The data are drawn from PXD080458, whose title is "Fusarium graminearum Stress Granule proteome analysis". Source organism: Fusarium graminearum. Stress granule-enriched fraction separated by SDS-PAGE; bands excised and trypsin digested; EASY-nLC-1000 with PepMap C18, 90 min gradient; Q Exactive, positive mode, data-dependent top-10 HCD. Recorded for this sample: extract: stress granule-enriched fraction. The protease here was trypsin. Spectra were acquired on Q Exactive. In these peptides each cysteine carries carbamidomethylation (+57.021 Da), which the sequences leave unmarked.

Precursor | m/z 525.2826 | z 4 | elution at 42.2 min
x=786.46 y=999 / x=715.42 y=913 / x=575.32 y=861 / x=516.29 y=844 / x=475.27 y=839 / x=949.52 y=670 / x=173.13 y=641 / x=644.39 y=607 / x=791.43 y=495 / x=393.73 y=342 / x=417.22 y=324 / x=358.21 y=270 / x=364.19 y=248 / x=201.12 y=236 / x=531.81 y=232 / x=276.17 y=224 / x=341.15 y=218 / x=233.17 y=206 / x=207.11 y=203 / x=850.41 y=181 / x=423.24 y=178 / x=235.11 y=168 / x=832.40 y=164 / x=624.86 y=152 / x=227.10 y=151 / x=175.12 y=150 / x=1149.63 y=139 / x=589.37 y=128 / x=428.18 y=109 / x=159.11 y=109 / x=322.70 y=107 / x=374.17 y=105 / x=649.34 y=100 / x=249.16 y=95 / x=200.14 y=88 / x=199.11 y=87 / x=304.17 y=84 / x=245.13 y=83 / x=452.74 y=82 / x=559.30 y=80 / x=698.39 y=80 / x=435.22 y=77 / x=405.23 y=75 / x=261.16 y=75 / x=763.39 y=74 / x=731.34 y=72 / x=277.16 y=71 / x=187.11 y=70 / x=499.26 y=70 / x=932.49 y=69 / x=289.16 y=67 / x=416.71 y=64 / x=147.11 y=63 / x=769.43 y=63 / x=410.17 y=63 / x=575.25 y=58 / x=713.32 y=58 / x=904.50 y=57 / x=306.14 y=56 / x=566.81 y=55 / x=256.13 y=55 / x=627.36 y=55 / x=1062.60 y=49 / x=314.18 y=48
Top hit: FKFPENSVSLYAAKVQNR, probability 99%
Elemental formula: C96H148N26O27
Monoisotopic mass: 2097.1007 Da
Precursor mass error: +0.3 ppm
Bonds covered: 15 of 17
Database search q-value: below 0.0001
Source protein: 40S ribosomal protein S3 (FUG_LOCUS465452, A0A2H3HTA7)
Taxon: Gibberella zeae
Observed mass: 2097.101 Da
Peak annotations:
- y7, 786.46
- y6, 715.42
- y10^2, 575.32
- y4, 516.29
- y8^2, 475.27
- y8, 949.52
- internal-SL-28, 173.13
- y5, 644.39
- y7^2, 393.73
- y3, 417.22
- y6^2, 358.21
- internal-SLY, 364.19
- internal-SL, 201.12
- y9^2, 531.81
- b2, 276.17
- internal-PEN, 341.15
- internal-YA-28, 207.11
- b7, 850.41
- b3, 423.24
- internal-YA, 235.11
- b7-18, 832.40
- y11^2, 624.86
- internal-PE, 227.10
- y1, 175.12
- y10, 1149.63
- internal-PENS, 428.18
- internal-SV-28, 159.11
- y5^2, 322.70
- internal-FPE, 374.17
- b5, 649.34
- internal-LY-28, 249.16
- internal-AK, 200.14
- internal-PE-28, 199.11
- internal-FP, 245.13
- y15^3, 559.30
- y6-17, 698.39
- internal-SLYA, 435.22
- b3-18, 405.23
- b6, 763.39
- internal-LY, 277.16
- internal-SV, 187.11
- y4-17, 499.26
- y8-17, 932.49
- y2, 289.16
- b7-18^2, 416.71
- y7-17, 769.43
- internal-YAA, 306.14
- y10-17^2, 566.81
- y5-17, 627.36
- y9, 1062.60
- y5-17^2, 314.18